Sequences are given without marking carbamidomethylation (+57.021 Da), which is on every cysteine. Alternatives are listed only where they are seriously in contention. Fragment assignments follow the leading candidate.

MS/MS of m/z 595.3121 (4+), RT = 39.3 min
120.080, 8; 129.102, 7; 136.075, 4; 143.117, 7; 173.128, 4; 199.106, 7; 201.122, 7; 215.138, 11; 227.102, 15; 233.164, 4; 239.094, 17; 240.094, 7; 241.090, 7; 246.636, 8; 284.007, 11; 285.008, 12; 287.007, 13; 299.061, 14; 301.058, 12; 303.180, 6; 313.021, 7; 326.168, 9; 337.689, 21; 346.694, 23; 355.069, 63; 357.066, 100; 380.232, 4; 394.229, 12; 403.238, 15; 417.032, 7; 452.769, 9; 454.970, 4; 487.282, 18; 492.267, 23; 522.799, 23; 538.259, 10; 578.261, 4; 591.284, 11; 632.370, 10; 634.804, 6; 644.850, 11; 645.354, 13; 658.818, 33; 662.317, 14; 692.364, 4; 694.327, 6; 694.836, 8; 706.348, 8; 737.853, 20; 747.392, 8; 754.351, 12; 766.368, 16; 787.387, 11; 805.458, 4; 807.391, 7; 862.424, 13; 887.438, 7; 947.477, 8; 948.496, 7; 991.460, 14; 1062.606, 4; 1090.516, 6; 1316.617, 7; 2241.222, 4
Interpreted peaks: y5 (632.37), y6 (747.39), y7 (862.42), y8 (991.46), y9 (1090.52), y11 (1316.62), y11++ (658.82), y12++ (694.33), y13++ (737.85), y14++ (787.39), y16++ (887.44), b4 (492.27), b4++ (246.64), b5++ (303.18), b6++ (346.69), b7 (805.46), b7++ (403.24), b8++ (452.77), b10 (1062.61), b12++ (644.85), y1-H2O (129.10), b6-H2O++ (337.69), b7-H2O++ (394.23), b9-H2O++ (487.28), b10-H2O++ (522.80), int. PEV (326.17), b12++ M+1 (645.35)
Peptide call: RPTHLSLVSAPEVEDDSLERK
Probability correct: 99%
Error: -1.9 ppm; Bond coverage: 12 of 20; Taxon: Homo sapiens; Observed mass: 2377.219 Da; Order taken from the database: R1-H4, P11-E12, S17-K21

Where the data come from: Species of origin: Homo sapiens. How were the ions fragmented? By HCD.